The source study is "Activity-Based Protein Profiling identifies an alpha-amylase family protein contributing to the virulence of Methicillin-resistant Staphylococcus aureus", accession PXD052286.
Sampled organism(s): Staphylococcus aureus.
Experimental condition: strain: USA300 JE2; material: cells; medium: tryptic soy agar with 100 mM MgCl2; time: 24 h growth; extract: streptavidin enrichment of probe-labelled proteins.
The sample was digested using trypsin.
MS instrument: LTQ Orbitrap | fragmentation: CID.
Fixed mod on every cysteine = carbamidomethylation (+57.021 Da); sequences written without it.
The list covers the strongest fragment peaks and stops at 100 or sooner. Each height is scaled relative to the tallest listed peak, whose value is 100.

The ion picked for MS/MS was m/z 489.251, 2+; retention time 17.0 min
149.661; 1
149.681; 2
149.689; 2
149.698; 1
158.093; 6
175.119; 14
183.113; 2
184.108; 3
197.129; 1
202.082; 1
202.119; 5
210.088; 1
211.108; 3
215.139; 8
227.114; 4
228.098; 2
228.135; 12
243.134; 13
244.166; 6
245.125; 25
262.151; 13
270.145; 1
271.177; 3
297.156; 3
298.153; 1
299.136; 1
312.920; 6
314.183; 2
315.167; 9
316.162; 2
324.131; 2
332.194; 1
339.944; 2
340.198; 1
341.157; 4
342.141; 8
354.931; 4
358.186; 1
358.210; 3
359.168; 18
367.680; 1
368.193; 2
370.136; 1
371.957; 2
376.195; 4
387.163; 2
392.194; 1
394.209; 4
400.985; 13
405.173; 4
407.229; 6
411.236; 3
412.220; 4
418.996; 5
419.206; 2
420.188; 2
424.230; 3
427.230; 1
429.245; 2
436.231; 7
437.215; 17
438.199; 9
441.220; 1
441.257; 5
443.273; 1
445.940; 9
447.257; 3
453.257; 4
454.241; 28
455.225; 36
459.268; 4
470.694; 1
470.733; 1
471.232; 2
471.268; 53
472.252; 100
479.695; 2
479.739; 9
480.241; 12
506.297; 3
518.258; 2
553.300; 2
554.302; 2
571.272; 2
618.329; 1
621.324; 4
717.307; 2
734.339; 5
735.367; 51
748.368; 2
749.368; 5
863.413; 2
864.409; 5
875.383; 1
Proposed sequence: LENDVYPK, 0.99
Formula: C44H68N10O15; Explained intensity: 18%; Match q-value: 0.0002; Observed mass: 976.487 Da; Order taken from the database: P7-K8
Annotation: 244.166 = y2 +PK; 407.229 = y3 +Y; 506.297 = y4 +V; 621.324 = y5 +D; 735.367 = y6 +N; 864.409 = y7 +E; 243.134 = b2 +LE; 571.272 = b5 +NDV; 734.339 = b6 +Y; 717.307 = b6-NH3; 215.139 = a2; 480.241 = precursor-H2O++